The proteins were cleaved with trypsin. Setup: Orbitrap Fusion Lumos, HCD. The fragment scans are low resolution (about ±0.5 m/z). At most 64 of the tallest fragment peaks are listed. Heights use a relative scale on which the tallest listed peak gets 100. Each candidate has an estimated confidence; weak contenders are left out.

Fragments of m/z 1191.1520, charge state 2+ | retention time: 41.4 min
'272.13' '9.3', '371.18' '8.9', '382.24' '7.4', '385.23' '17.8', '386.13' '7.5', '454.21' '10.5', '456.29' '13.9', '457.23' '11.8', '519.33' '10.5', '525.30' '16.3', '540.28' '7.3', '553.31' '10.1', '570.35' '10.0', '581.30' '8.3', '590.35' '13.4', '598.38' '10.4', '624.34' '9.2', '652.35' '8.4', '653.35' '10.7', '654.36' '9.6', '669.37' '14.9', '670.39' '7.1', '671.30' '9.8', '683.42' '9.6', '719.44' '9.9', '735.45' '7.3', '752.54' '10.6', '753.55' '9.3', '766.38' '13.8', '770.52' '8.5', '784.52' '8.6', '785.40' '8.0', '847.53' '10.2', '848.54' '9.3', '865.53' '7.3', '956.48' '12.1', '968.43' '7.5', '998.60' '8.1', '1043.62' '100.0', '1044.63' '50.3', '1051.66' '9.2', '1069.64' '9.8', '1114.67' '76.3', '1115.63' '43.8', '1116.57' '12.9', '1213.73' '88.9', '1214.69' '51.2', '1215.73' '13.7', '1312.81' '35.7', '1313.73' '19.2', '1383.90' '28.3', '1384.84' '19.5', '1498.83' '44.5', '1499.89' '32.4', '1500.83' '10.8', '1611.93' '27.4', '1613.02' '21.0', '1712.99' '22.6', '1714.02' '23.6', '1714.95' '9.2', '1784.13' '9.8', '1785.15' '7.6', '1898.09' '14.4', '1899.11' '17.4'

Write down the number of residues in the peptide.
Number of residues: 24.

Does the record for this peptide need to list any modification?
Modifications to report: none.

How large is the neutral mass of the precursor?
2380.289 Da, which is the difference m/z − 1.00728 multiplied by 2.

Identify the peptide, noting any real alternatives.
IVDGVNATLDAVVAPVQEASATLK
Match probability: 99%

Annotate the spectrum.
y10 at 1043.62 | y12 at 1213.73 | y11 at 1114.67 | y12 iso1 at 1214.69 | y10 iso1 at 1044.63 | y15 at 1498.83 | y11 iso1 at 1115.63 | y13 at 1312.81 | y15 iso1 at 1499.89 | y14 at 1383.90 | y16 at 1611.93 | y17 iso1 at 1714.02 | y17 at 1712.99 | y16 iso1 at 1613.02 | y14 iso1 at 1384.84 | y13 iso1 at 1313.73 | b4 at 385.23 | y19 iso1 at 1899.11 | b7 at 669.37 | y19 at 1898.09 | a5 at 456.29 | y6 at 590.35 | b8-H2O at 752.54 | y5 at 519.33 | b6 at 598.38 | y8 at 847.53 | a6 at 570.35 | y7 at 719.44 | y18 at 1784.13 | b11 at 1069.64 | y14-H2O++ at 683.42 | b11-H2O at 1051.66 | b8 at 770.52 | b7-NH3 at 652.35 | b6-NH3 at 581.30 | b10 at 998.60 | y18 iso1 at 1785.15 | b9-H2O at 865.53 | b7 iso1 at 670.39

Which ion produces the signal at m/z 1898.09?
The annotation at m/z 1898.09 is y19, which stands for the last 19 residues (NATLDAVVAPVQEASATLK), charge 1+.